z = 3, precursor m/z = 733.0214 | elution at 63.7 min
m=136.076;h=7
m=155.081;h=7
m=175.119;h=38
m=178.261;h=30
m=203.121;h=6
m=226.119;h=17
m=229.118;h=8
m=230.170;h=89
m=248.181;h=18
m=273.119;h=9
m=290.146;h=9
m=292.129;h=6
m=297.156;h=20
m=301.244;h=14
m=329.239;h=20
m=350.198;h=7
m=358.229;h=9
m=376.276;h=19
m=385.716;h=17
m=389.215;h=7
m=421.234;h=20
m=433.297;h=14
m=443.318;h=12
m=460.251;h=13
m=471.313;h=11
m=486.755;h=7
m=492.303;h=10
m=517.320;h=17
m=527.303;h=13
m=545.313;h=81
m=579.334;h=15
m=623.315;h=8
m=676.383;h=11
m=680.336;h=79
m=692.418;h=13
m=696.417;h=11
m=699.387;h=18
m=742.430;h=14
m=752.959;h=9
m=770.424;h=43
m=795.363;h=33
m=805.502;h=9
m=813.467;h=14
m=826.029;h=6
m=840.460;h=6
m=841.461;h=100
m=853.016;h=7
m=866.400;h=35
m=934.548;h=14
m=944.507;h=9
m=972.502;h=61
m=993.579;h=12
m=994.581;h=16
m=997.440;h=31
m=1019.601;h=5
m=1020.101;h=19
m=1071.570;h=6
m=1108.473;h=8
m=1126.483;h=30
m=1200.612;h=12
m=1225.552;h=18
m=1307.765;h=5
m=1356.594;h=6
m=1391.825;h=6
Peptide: [+229.1629]-SK[+100.0160]PGAAMVEMADGYAVDR
Posterior probability: 90%
Mods: a TMT 6/10/11-plex tag on the N-terminus and succinylation on K2 | Formula: C90[13C]4H150N23[15N]O32S2 | Calculated monoisotopic mass: 2196.0394 Da | Precursor mass error: +1.4 ppm | Matched intensity: 74% | Bond coverage: 15 of 17 | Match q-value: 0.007 | Neutral mass: 2196.042 Da | Residues the ladder does not order: S1-K2, P3-G4
Interpreted peaks:
Imm-Y: 136.076
internal-PG: 155.081
y1: 175.119
internal-PGA: 226.119
internal-VE: 229.118
tag ion: 230.170
y2-NH3: 273.119
y2: 290.146
internal-GYA: 292.129
internal-PGAA: 297.156
b4++: 350.198
b5++: 385.716
y3: 389.215
b6++: 421.234
y4: 460.251
b7++: 486.755
a2: 517.320
b2-H2O: 527.303
b2: 545.313
y5: 623.315
y6: 680.336
b4: 699.387
a5: 742.430
b5: 770.424
y7: 795.363
a6: 813.467
b6: 841.461
y8: 866.400
a7: 944.507
b7: 972.502
y9: 997.440
b8: 1071.570
y10-H2O: 1108.473
y10: 1126.483
b9: 1200.612
y11: 1225.552
y12: 1356.594

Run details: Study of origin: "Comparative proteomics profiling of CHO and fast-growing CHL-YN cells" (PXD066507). Organism(s): Cricetulus griseus. Experimental condition: tmt channels: CHO-K1-IgG cells, CHL-YN-IgG cells, lung tissue (triplicates); fraction: 23. Protein digestion was performed with trypsin. Note that the data were acquired on Orbitrap Fusion Lumos with HCD fragmentation.